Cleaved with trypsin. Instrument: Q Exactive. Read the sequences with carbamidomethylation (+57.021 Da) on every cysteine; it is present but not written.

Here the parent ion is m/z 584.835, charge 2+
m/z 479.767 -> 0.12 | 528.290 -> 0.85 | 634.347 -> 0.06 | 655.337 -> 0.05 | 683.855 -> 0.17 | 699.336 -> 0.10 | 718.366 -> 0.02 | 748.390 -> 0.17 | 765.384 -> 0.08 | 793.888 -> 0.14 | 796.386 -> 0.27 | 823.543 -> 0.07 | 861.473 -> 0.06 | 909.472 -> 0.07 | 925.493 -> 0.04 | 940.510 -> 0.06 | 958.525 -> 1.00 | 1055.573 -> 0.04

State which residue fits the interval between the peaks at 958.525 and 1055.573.
Delta = 97.048; match: proline (P) (residue mass 97.053).

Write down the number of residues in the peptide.
Its length is 11 residues.

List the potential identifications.
LPPINGTTDLK - 99%

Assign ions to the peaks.
958.53 y9+; 528.29 y10++; 748.39 y7+; 479.77 y9++; 909.47 b9+; 861.47 y8+; 634.35 y6+; 940.51 y9-H2O+; 1055.57 y10+

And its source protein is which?
FLUCTUATING-LIGHT-ACCLIMATION protein 1, chloroplastic (FLAP1, Q8RWI0), residues 336 to 346 (other genes whose proteins hold it: 1).

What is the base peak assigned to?
The ion y9+ gives the peak at m/z 958.525; it corresponds to the last 9 residues (PINGTTDLK), charge 1+.

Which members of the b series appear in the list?
b9.